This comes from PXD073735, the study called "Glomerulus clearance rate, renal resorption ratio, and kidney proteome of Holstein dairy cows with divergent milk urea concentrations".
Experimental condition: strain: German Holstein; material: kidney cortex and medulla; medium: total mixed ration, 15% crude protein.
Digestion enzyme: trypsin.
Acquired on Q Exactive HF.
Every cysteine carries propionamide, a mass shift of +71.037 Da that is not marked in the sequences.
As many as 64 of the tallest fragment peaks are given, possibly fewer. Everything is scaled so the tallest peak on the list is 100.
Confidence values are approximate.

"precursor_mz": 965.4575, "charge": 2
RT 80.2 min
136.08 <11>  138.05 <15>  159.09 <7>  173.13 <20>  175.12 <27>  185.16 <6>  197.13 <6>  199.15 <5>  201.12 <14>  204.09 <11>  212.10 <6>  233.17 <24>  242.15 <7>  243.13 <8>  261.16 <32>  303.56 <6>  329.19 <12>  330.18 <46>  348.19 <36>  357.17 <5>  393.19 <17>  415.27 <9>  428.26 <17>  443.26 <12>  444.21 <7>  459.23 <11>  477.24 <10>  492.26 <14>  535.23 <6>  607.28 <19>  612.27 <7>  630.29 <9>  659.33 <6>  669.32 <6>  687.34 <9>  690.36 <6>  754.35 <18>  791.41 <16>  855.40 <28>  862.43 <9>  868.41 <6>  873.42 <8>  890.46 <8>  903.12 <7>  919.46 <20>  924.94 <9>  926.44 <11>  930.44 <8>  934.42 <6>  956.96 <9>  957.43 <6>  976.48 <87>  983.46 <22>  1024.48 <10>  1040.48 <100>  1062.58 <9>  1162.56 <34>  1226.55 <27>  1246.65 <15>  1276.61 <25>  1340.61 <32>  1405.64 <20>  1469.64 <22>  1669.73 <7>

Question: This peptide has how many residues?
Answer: It contains 17 residues.

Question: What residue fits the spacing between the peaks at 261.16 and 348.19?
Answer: The gap is 87.03, which matches serine (S), residue mass 87.03.

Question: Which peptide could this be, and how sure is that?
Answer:
- LFSIENWGGATFDVAM[+15.9949]R (confidence 0.99)

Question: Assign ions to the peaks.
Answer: 175.12 -> y1+, 393.19 -> y3+, 492.26 -> y4+, 607.28 -> y5+, 754.35 -> y6+, 855.40 -> y7+, 926.44 -> y8+, 983.46 -> y9+, 1040.48 -> y10+, 1226.55 -> y11+, 1340.61 -> y12+, 1469.64 -> y13+, 261.16 -> b2+, 348.19 -> b3+, 329.19 -> y3-CH4SO+, 428.26 -> y4-CH4SO+, 690.36 -> y6-CH4SO+, 791.41 -> y7-CH4SO+, 919.46 -> y9-CH4SO+, 976.48 -> y10-CH4SO+, 1162.56 -> y11-CH4SO+, 1276.61 -> y12-CH4SO+, 1405.64 -> y13-CH4SO+, 330.18 -> b3-H2O+, 443.26 -> b4-H2O+, 687.34 -> b6-NH3+, 873.42 -> b7-NH3+, 930.44 -> b8-NH3+, 233.17 -> a2+, 173.13 -> int(SI-CO), 201.12 -> int(SI), 243.13 -> int(IE), 357.17 -> int(IEN), 444.21 -> int(SIEN), 477.24 -> int(FSIE), 159.09 -> imm. W

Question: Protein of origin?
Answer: Pyruvate carboxylase, mitochondrial (PC, Q29RK2), residues 601 to 617.

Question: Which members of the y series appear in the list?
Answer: y1, y3, y4, y5, y6, y7, y8, y9, y10, y11, y12 and y13.

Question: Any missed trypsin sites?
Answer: There are none.

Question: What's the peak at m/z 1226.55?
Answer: The signal at m/z 1226.55 corresponds to y11+, namely the last 11 residues (WGGATFDVAMR), charge 1+.